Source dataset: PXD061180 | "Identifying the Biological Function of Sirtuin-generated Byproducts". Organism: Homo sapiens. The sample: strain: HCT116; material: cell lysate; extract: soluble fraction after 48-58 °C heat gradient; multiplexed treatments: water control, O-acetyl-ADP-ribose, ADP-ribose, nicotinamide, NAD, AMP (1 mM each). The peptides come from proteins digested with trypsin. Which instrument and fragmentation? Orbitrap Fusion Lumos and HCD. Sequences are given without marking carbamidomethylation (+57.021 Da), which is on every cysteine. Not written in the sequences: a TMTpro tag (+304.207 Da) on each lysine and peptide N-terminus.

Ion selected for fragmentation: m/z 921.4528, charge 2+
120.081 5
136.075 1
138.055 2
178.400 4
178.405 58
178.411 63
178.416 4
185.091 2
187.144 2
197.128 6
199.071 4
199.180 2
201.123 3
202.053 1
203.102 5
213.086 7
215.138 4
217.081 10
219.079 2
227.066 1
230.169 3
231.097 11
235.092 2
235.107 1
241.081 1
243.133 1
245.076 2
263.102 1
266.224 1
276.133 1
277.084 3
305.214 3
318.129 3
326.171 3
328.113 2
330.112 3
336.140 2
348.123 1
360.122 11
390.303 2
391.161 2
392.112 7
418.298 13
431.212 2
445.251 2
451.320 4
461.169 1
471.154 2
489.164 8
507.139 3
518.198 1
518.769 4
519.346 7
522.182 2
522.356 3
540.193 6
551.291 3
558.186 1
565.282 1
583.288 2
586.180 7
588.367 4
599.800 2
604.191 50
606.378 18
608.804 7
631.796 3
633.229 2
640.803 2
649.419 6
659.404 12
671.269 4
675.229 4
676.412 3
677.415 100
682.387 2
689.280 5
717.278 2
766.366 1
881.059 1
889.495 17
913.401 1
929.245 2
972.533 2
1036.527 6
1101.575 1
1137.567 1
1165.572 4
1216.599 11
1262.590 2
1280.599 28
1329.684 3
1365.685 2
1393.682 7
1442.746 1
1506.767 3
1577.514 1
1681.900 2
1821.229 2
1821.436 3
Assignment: ITSAPDM[Oxidation]EDILTES [99%]
Formula: C71[13C]7H129N15[15N]2O31S
Precursor mass error: -1.4 ppm
Bonds covered: 11 of 13
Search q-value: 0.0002
Protein's organism: Homo sapiens
Stretches of unproven order: P5-D6, E13-S14
What each peak is: 677.415 b(4); 604.191 int(PDM[Oxidation]ED); 1280.599 b(9); 606.378 b(3); 889.495 b(6); 418.298 b(1); 659.404 b(4)-H2O; 360.122 int(PDM[Oxidation]); 1216.599 b(9)-CH4SO; 217.081 y(2)-H2O; 489.164 int(PDM[Oxidation]E); 1393.682 b(10); 519.346 b(2); 392.112 int(DM[Oxidation]E); 649.419 a(4); 1036.527 b(7); 1165.572 b(8); 588.367 b(3)-H2O; 318.129 y(3)-H2O; 1329.684 b(10)-CH4SO; 305.214 cleaved tag; 1506.767 b(11); 507.139 int(DM[Oxidation]ED); 1262.590 b(9)-H2O; 336.140 y(3); 717.278 int(PDM[Oxidation]EDI); 235.092 y(2); 1365.685 a(10); 390.303 a(1); 431.212 y(4)-H2O; 972.533 b(7)-CH4SO; 1101.575 b(8)-CH4SO